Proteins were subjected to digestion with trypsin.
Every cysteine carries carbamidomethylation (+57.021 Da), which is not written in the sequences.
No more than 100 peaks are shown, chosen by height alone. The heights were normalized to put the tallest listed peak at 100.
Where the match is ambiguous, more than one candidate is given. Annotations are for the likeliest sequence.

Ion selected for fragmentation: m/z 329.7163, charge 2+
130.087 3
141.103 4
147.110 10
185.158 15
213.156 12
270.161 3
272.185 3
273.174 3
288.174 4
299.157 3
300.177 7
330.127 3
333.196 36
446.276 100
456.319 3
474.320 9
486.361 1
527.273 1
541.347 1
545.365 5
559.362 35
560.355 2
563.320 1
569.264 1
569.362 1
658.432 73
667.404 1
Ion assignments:
446.276,y(5)
559.362,y(6)
213.156,b(2)
130.087,y(1)-17
Rank 1: VIGKGGK
Estimated probability: 40%
Could also be: VLGKGGK (confidence 40%)
Mass alone cannot separate the I and L versions.